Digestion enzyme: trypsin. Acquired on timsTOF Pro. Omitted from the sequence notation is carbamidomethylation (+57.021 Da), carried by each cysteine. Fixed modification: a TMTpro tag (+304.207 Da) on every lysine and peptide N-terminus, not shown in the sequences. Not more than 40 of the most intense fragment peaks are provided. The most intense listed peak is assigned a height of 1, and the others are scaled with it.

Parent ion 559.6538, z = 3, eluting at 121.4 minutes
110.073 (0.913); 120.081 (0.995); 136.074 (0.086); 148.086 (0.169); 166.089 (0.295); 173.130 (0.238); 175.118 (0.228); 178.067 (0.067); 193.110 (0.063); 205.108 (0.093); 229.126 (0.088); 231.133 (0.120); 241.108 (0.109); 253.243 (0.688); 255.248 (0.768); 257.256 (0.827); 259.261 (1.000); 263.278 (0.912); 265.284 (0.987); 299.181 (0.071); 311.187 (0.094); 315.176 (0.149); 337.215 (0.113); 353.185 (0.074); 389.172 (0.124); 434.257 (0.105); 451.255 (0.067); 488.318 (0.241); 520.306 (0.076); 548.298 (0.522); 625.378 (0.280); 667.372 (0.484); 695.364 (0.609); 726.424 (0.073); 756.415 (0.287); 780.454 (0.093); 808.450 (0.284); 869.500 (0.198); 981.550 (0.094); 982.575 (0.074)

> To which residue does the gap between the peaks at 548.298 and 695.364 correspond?
Taking the difference yields 147.066, in agreement with phenylalanine (F), residue mass 147.068.

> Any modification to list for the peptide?
No modification to report.

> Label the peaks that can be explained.
| m/z | ion |
|---|---|
| 120.081 | imm F |
| 110.073 | imm H |
| 695.364 | b_4 |
| 548.298 | b_3 |
| 667.372 | a_4 |
| 756.415 | y_6 |
| 808.450 | b_5 |
| 625.378 | y_5 |
| 488.318 | y_4 |
| 175.118 | y_1 |
| 869.500 | y_7 |
| 434.257 | b_1 |
| 780.454 | a_5 |
| 520.306 | a_3 |
| 982.575 | y_8 |

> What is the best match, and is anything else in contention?
1. EGGFLLMHTVLR 0.99

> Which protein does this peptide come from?
Fatty acid synthase (Fasn, G3GXD7), residues 1333 to 1344; the same sequence is also encoded elsewhere (other genes: 1).

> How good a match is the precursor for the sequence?
theoretical_mz=559.6541; error=-0.5 ppm.